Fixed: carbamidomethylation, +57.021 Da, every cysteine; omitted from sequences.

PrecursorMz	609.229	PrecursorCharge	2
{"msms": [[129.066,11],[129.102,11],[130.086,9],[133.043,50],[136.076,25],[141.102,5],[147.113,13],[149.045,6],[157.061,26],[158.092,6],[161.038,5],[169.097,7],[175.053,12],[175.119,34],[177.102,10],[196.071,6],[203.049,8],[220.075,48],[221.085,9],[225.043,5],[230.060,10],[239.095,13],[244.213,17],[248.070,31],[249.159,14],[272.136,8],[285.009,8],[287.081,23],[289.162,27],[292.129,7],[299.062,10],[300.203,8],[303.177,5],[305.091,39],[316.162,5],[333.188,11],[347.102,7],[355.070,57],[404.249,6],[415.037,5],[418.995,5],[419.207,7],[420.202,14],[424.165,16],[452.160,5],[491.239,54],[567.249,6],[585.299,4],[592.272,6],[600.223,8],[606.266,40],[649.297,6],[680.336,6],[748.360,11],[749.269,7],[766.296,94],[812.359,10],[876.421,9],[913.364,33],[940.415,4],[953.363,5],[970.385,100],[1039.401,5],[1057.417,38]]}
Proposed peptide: CSGFCDAMNR
Conf.: 0.99
Other candidates: n/a
Molecular formula: C46H72N16O17S3; Calculated monoisotopic mass: 1216.4423 Da; Bond coverage: 9 of 9; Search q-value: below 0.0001; Precursor neutral mass: 1216.443 Da
Annotated peaks:
133.04  a1
158.09  y1-NH3
175.12  y1
220.08  a2
230.06  b2-H2O
248.07  b2
272.14  y2-NH3
287.08  b3-H2O
289.16  y2
292.13  int. SGF
305.09  b3
347.10  int. CDA
420.20  y3
424.17  a4
452.16  b4
491.24  y4
600.22  prec-H2O++
606.27  y5
749.27  y6-NH3
766.30  y6
913.36  y7
953.36  y8-NH3
970.39  y8
1039.40  y9-H2O
1057.42  y9

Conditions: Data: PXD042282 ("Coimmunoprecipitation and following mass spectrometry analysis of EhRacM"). Origin (species): Entamoeba histolytica HM-1:IMSS. Recorded for this sample: strain: HM-1:IMSS; material: trophozoites; genotype: empty vector (pEhEx-HA mock); treatment: DSP crosslinking; medium: BIS medium; extract: anti-HA co-immunoprecipitation eluate. Digestion of the proteins employed trypsin. Note that the instrument was Orbitrap Fusion Lumos.